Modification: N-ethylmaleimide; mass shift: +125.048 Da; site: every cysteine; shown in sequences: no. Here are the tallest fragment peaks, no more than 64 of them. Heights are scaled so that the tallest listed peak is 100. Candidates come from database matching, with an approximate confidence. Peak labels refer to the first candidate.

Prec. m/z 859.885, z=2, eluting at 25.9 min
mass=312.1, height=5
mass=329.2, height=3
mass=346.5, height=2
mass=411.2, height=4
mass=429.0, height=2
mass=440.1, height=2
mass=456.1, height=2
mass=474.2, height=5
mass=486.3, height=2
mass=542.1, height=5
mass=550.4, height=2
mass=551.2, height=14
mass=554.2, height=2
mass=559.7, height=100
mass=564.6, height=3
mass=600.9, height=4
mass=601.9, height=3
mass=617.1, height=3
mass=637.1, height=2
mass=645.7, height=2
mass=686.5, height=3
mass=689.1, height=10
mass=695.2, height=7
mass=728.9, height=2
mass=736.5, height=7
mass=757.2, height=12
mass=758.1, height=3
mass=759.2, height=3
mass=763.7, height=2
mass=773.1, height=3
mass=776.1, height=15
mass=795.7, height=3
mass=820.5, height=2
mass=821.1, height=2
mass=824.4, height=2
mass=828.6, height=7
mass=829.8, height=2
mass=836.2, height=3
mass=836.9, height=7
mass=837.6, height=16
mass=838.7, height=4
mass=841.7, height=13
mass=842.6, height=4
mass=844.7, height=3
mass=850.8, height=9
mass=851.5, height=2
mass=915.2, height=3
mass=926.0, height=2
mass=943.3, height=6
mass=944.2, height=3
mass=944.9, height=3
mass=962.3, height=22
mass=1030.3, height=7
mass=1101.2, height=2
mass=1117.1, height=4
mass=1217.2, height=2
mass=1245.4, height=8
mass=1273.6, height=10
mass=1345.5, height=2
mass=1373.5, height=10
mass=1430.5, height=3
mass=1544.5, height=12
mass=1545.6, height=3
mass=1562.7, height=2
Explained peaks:
559.7 → y9^2
962.3 → y8
776.1 → y7
1544.5 → b13
757.2 → b6
1373.5 → b11
689.1 → y6
1273.6 → y11-NH3
850.8 → p-H2O^2
1245.4 → b10
695.2 → y12^2
1030.3 → b8
943.3 → b7
474.2 → y4
312.1 → b2-H2O
411.2 → b3-H2O
1430.5 → b12
759.2 → y7-NH3
758.1 → b6 isotope
1545.6 → b13 isotope
429.0 → b3
456.1 → y4-H2O
645.7 → y11^2
1345.5 → a11
Best hit: CTVGDRWSSQQGNR 0.99
PTMs: only the fixed ones; Calculated mass: 1717.7591 Da; Intensity explained: 62%; Bond coverage: 10 of 13; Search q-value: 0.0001; Precursor neutral mass: 1717.755 Da

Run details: For digestion, trypsin was used. Acquired on Orbitrap Fusion Lumos with CID. Fragment masses are of low resolution, good to about 0.5 m/z.